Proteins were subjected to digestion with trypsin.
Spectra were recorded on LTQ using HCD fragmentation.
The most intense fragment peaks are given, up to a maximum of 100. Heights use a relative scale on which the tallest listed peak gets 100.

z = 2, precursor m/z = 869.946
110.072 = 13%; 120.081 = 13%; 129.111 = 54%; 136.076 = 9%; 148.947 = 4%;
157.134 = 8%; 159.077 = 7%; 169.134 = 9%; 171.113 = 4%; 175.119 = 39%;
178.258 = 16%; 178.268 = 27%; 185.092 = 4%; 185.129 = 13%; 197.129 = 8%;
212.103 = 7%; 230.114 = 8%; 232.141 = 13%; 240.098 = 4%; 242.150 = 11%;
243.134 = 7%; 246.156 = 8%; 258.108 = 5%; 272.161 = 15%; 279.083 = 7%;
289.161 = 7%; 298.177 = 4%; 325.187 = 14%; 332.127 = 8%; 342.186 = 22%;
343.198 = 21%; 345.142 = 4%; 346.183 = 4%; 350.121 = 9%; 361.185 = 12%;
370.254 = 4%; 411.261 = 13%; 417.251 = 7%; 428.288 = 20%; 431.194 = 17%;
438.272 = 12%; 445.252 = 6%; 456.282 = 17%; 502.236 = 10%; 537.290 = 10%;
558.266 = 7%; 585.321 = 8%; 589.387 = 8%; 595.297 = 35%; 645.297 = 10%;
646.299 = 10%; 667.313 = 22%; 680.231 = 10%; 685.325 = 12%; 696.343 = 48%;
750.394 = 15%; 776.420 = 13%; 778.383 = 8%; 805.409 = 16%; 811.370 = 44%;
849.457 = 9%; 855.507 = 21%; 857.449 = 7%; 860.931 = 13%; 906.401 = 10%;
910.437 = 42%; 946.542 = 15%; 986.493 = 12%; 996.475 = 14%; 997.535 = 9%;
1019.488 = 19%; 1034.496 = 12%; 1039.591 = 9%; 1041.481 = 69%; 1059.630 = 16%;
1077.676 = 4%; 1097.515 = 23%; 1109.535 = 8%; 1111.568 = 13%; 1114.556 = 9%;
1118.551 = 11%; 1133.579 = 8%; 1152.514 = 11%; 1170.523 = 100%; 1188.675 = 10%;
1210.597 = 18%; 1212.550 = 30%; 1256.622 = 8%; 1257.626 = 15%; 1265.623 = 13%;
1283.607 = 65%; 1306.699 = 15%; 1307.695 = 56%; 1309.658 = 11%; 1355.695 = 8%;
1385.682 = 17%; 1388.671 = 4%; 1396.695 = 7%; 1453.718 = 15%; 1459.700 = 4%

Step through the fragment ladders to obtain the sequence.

The 2+ precursor at m/z 869.946 corresponds to a neutral mass of 1737.877 Da.

Reading the y ions from the C-terminus, with water plus a proton (19.018) as the start:
y1 175.119: +156.101 = R
y(n) 361.185: +186.066 = possibly W, or A + D, or E + G
y(n) 595.297: +234.112 = possibly A + Y, or F + S, or H + P
y(n) 696.343: +101.046 = T
y(n) 811.370: +115.027 = D
y(n) 910.437: +99.067 = V
y(n) 1041.481: +131.044 = M
y(n) 1170.523: +129.042 = E
y(n) 1283.607: +113.084 = L/I
y(n) 1396.695: +113.088 = L/I
y(n) 1453.718: +57.023 = G
Whole peptide (MH+) minus the last y ion: 285.17 = possibly V + W

b ladder, read from the N-terminal end, beginning with a proton (1.007):
b2 185.129: +184.122 = possibly A + L/I
b4 343.198: +158.069 = possibly A + S, or G + T
b5 456.282: +113.084 = L/I

Joining the ladders at b 185.129 and y 1453.718: 101.05 = T

Result: <184.122>TGLLEMVDT<234.112><186.066>R, incomplete where a mass is shown. Read L as L or I.

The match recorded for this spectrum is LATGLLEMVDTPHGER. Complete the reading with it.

LA weighs 184.121, for the gap of 184.122.
PH weighs 234.112, for the gap of 234.112.
GE weighs 186.064, for the gap of 186.066.
The peptide's calculated mass is 1737.872 Da.

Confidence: 99%
Fragment assignments:
y10	1170.523
y9	1041.481
y11	1283.607
y6	696.343
y7	811.370
y8	910.437
y1	175.119
y5	595.297
b4	343.198
a5	428.288
b5	456.282
y13	1453.718
internal TGL	272.161
b4-18	325.187
b2	185.129
immonium H	110.072
b5-18	438.272
y3	361.185
y10-18	1152.514
a2	157.134
internal ATG	230.114
internal ATG-18	212.103
y12	1396.695